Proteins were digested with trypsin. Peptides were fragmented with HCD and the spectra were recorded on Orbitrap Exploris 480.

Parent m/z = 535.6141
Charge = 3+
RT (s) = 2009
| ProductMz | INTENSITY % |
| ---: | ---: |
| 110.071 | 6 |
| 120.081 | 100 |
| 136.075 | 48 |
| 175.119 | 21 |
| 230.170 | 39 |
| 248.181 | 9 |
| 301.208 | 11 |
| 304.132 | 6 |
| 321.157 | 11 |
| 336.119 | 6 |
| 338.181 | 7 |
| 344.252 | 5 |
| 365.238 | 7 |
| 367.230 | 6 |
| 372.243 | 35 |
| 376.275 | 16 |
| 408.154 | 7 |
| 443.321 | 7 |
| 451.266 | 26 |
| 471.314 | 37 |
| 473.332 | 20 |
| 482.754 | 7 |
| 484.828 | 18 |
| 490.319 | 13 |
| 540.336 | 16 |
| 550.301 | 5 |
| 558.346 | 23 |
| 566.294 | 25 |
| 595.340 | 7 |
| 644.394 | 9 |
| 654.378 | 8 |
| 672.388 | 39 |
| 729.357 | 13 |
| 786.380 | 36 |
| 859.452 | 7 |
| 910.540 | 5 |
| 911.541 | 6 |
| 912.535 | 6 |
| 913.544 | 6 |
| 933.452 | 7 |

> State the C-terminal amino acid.
Arginine, R.

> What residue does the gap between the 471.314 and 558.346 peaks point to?
Observed difference: 87.032. Matching residue: serine (S). Residue mass: 87.032.

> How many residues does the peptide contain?
Residue count: 12.

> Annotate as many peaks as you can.
immonium F at 120.08, immonium Y at 136.08, whole tag at 230.17, b5 at 672.39, b3 at 471.31, y6 at 786.38, b2 at 372.24, y3 at 451.27, y4 at 566.29, b4 at 558.35, y1 at 175.12, b4-H2O at 540.34, y5 at 729.36, b1 at 301.21, y2-NH3 at 321.16, a5 at 644.39, b5-H2O at 654.38, b7-NH3 at 859.45, a3 at 443.32, y7 at 933.45, y2 at 338.18, int(GYD) at 336.12, a2 at 344.25

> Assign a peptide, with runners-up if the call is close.
(tmt)-AAVSNFGYDLYR - near certain, 99%